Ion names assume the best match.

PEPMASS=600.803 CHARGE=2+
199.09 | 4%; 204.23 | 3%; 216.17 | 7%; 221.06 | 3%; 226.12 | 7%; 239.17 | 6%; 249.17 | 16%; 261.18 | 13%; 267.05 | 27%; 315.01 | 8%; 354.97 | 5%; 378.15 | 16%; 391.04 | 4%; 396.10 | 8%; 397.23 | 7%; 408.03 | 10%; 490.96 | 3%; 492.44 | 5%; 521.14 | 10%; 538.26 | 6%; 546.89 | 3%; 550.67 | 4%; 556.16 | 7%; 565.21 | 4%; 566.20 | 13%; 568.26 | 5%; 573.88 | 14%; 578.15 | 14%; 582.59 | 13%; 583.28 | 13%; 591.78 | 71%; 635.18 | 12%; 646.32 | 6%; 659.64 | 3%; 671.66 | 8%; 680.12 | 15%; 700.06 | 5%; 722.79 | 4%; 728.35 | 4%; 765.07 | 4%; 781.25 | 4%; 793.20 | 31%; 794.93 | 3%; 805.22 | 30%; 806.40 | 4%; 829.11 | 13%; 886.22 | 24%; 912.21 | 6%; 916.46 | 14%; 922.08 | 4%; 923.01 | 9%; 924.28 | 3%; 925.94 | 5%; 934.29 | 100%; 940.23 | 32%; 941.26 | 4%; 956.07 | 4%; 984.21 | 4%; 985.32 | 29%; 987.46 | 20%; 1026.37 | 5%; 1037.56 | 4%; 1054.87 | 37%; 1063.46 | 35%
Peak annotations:
261.18,y2
267.05,b2
378.15,b3-18
391.04,y3-17
396.10,b3
408.03,y3
521.14,y4
566.20,b5
591.78,precursor-18^2
635.18,y5
680.12,b6
793.20,b7
805.22,y7
806.40,y7 13C
916.46,y8-18
934.29,y8
940.23,b8
941.26,b8 13C
1026.37,a9
1063.46,y9
Hits:
* HEEGINLFNK, 0.99
Modifications: none; Formula: C53H81N15O17; Measured neutral mass: 1199.591 Da

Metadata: Proteins were proteolysed with trypsin. Instrument: Orbitrap Fusion Lumos; fragmentation: CID. Low-resolution MS/MS; allow 0.5 m/z on fragment masses.